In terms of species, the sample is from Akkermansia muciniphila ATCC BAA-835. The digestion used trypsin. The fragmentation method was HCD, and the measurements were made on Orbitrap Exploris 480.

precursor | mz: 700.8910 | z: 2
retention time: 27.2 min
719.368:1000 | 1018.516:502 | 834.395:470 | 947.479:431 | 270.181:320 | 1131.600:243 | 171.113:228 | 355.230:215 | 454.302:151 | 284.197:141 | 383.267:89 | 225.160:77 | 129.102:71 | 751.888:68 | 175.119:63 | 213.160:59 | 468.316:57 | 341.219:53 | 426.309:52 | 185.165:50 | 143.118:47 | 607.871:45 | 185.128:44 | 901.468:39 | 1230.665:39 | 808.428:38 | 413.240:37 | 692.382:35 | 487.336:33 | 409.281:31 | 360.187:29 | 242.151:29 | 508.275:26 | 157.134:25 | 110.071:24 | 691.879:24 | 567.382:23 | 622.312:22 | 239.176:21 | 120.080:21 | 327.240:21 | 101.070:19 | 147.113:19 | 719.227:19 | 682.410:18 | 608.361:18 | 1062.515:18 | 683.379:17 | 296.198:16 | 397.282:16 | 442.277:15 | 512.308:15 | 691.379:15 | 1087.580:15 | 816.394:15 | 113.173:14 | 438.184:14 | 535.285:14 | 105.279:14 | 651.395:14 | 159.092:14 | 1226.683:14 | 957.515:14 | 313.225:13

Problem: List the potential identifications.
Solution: VAVLAIDPSSSVSR - 99%

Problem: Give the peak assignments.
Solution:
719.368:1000 y7 | 1018.516:502 y10 | 834.395:470 y8 | 947.479:431 y9 | 270.181:320 b3 | 1131.600:243 y11 | 171.113:228 b2 | 355.230:215 n/a | 454.302:151 b5 | 284.197:141 int AVL | 383.267:89 b4 | 225.160:77 n/a | 129.102:71 n/a | 751.888:68 n/a | 175.119:63 y1 | 213.160:59 int VL | 468.316:57 n/a | 341.219:53 n/a | 426.309:52 a5 | 185.165:50 int VL-28 | 143.118:47 a2 | 607.871:45 n/a | 185.128:44 int LA | 901.468:39 n/a | 1230.665:39 y12 | 808.428:38 n/a | 413.240:37 int LAID | 692.382:35 prec-17^2 | 487.336:33 n/a | 409.281:31 n/a | 360.187:29 y7^2 | 242.151:29 n/a | 508.275:26 n/a | 157.134:25 int LA-28 | 110.071:24 n/a | 691.879:24 prec-18^2 | 567.382:23 b6 | 622.312:22 y6 | 239.176:21 n/a | 120.080:21 n/a | 327.240:21 n/a | 101.070:19 n/a | 147.113:19 n/a | 719.227:19 n/a | 682.410:18 b7 | 608.361:18 n/a | 1062.515:18 n/a | 683.379:17 n/a | 296.198:16 n/a | 397.282:16 int VLAI | 442.277:15 n/a | 512.308:15 n/a | 691.379:15 n/a | 1087.580:15 n/a | 816.394:15 y8-18 | 113.173:14 n/a | 438.184:14 n/a | 535.285:14 y5 | 105.279:14 n/a | 651.395:14 n/a | 159.092:14 n/a | 1226.683:14 n/a | 957.515:14 n/a | 313.225:13 n/a

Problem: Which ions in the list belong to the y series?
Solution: y1, y5, y6, y7, y8, y9, y10, y11 and y12.

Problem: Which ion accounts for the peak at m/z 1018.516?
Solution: m/z 1018.516 is labelled y10, which refers to the last 10 residues (AIDPSSSVSR), charge 1+.